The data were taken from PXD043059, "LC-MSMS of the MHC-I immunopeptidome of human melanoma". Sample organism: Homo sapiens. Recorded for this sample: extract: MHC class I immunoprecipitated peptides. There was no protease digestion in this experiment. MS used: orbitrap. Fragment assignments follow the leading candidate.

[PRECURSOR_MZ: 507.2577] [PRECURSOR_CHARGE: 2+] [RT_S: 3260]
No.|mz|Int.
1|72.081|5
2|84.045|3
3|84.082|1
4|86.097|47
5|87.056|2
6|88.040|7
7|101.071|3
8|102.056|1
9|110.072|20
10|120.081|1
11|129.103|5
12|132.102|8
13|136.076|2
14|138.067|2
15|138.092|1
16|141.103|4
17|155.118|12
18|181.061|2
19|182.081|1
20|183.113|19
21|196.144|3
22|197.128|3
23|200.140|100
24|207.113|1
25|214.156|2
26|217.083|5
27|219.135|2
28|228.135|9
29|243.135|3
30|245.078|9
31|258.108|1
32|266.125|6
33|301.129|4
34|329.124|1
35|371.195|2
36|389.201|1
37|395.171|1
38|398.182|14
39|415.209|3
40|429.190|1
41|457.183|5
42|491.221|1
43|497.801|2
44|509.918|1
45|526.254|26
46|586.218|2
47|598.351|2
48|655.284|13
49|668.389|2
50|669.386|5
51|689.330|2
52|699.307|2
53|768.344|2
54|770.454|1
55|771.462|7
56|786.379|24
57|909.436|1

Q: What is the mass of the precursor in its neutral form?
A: Evaluating 2 × (m/z − 1.00728) gives 1012.501 Da.

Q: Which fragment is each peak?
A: [(84.045, "imm E-18"), (86.097, "imm L/I"), (87.056, "a1"), (101.071, "imm Q"), (102.056, "imm E"), (110.072, "imm H"), (132.102, "y1"), (136.076, "imm Y"), (200.140, "a2"), (228.135, "b2"), (243.135, "y2-18"), (258.108, "QE internal"), (266.125, "HQ internal"), (301.129, "YH internal"), (371.195, "y3-18"), (389.201, "y3"), (395.171, "HQE internal"), (398.182, "PYH internal"), (429.190, "YHQ internal"), (526.254, "y4"), (655.284, "PYHQE internal"), (689.330, "y5"), (786.379, "y6")]

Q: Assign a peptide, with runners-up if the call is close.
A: NLPYHQEL
Certainty: 0.99

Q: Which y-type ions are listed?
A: y1, y3, y4, y5 and y6.

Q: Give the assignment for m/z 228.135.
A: m/z 228.135 is due to b2, that is, the first 2 residues (NL), charge 1+.